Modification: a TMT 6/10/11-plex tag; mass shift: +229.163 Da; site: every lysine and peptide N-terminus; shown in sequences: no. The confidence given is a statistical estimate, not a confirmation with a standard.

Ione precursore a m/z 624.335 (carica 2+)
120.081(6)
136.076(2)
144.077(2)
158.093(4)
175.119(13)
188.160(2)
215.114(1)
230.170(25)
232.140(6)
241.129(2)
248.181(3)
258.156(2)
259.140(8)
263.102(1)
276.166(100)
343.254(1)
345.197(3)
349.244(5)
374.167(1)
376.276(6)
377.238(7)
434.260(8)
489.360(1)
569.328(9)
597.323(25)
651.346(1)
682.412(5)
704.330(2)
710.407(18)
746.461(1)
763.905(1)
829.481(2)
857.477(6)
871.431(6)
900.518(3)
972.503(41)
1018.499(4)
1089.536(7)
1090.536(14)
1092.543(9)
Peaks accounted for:
mz,ion
120.081,F immonium
136.076,Y immonium
158.093,y1-NH3
175.119,y1
230.170,whole tag
258.156,y2-H2O
259.140,y2-NH3
263.102,internal FD
276.166,y2
349.244,a1
374.167,y3-NH3
377.238,b1
434.260,b2
569.328,a3
597.323,b3
651.346,y5
682.412,a4
710.407,b4
829.481,a5
857.477,b5
871.431,y7
972.503,b6
Peptide: FGYIFDTR - 0.99
Calculated monoisotopic mass: 1246.6549 Da
Matched intensity: 81%
Cleavages seen: 7 of 7
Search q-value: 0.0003
Order taken from the database: none

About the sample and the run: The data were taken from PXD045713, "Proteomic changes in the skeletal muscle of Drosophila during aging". The material is from Drosophila melanogaster. Sample conditions: run type: fraction series; strain: w1118; material: thorax (skeletal muscle), male; mixed conditions: age 1 week and 8 weeks; fraction: 13. Protein digestion was performed with trypsin. The instrument was Orbitrap Fusion, and the fragmentation method was HCD.